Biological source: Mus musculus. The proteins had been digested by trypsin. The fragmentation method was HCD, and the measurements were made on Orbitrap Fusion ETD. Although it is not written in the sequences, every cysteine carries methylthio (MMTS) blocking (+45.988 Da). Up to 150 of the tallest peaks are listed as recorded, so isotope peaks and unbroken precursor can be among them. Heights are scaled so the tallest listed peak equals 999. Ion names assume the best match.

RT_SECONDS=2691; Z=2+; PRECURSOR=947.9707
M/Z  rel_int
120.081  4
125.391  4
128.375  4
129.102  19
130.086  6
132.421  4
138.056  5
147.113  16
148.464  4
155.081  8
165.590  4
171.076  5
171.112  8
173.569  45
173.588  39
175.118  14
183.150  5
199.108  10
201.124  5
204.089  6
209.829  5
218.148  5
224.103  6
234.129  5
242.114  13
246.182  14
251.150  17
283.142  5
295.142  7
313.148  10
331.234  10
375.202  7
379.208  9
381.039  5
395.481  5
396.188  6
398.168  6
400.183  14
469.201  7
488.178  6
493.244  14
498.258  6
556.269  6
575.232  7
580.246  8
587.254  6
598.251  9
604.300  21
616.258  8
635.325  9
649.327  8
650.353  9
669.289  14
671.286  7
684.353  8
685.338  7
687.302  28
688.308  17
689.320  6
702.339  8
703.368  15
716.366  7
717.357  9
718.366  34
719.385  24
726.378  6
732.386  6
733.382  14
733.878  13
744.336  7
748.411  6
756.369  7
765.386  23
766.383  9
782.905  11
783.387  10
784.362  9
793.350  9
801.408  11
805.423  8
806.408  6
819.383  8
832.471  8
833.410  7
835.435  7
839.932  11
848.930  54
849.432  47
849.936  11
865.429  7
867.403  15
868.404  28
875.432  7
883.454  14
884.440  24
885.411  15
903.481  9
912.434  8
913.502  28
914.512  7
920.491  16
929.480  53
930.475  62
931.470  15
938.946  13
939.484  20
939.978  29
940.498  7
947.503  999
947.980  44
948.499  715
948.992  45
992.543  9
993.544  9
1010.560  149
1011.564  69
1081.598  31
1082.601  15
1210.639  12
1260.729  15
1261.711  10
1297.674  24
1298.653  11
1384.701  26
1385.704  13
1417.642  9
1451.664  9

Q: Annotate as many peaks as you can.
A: 147.11 y1, 246.18 y2, 604.30 y5, 703.37 y6, 913.50 y8, 1010.56 y9, 1081.60 y10, 1210.64 y11, 1297.67 y12, 649.33 y12++, 1384.70 y13, 848.93 y17++, 199.11 b2, 885.41 b10, 129.10 y1-H2O, 130.09 y1-NH3, 992.54 y9-H2O, 993.54 y9-NH3, 684.35 y13-NH3++, 839.93 y17-H2O++, 493.24 b6-H2O, 867.40 b10-H2O, 171.11 a2, 939.48 precursor-NH3++, 947.98 precursor++, 224.10 PGS-H2O internal, 242.11 PGS internal, 400.18 PGSAS internal, 650.35 PPLVNE internal, 849.43 y17++ isotope, 849.94 y17++ 2nd isotope, 914.51 y8 isotope, 939.98 precursor-NH3++ isotope, 1011.56 y9 isotope, 1082.60 y10 isotope, 1385.70 y13 isotope

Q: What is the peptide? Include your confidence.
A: PTPGSASSEAPPLVNEDVK
Confidence in the match: secure, 98%